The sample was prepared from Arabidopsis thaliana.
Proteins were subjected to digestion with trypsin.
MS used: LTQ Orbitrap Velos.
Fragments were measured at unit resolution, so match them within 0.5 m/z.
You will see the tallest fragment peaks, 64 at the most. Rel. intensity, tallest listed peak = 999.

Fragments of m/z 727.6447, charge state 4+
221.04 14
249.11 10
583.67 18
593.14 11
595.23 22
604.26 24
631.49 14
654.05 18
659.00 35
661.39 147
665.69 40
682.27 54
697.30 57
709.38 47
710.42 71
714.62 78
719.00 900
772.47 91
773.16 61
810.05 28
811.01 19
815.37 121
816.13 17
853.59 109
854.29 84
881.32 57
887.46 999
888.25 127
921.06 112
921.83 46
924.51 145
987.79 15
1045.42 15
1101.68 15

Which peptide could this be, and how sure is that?
FTTDQLLDLLQEAIVRHPDVLESVR [0.99]

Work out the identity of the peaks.
y23^3 = 887.46, y21^3 = 815.37, y24^3 = 921.06, y22^3 = 853.59, y20^3 = 772.47, y12^2 = 710.42, y18^3 = 697.30, b12^2 = 709.38, b17^3 = 665.69, y17^3 = 659.00, y10^2 = 604.26, b2 = 249.11

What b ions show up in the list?
b2, b12 and b17.

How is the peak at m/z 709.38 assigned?
The signal at m/z 709.38 corresponds to b12^2, namely the first 12 residues (FTTDQLLDLLQE), charge 2+.